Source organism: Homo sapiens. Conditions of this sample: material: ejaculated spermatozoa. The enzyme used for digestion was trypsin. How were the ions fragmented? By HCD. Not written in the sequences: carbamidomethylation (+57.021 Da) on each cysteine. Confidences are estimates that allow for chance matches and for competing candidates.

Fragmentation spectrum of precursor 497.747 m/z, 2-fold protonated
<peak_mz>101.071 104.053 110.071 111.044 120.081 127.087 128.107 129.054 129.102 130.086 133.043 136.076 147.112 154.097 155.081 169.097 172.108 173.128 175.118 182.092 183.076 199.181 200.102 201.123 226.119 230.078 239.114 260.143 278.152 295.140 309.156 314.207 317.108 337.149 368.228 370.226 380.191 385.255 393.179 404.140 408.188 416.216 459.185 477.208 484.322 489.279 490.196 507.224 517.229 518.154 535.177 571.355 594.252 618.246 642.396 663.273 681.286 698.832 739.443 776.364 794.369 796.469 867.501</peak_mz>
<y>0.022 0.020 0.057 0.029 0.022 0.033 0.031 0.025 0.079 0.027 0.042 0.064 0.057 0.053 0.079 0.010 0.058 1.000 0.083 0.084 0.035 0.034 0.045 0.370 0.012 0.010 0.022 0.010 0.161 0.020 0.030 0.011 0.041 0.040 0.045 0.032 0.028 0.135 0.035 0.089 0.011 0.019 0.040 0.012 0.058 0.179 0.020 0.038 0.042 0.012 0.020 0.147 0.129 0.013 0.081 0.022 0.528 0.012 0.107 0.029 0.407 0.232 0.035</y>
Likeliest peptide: SLISSNDMK (confidence 0.99)
PTMs: none
Formula: C40H71N11O16S
Calculated monoisotopic mass: 993.4801 Da
Share of listed intensity explained: 58%
Cleavages seen: 7 of 8
Taxon: Homo sapiens
Neutral mass: 993.479 Da
Annotation:
m/z 104.053: imm. M
m/z 129.102: y1-H2O
m/z 130.086: y1-NH3
m/z 147.112: y1
m/z 173.128: a2
m/z 201.123: b2
m/z 230.078: ND internal
m/z 260.143: y2-H2O
m/z 278.152: y2
m/z 314.207: b3
m/z 317.108: SND internal
m/z 393.179: y3
m/z 404.140: SSND internal
m/z 490.196: y4-NH3
m/z 507.224: y4
m/z 594.252: y5
m/z 663.273: y6-H2O
m/z 681.286: y6
m/z 776.364: y7-H2O
m/z 794.369: y7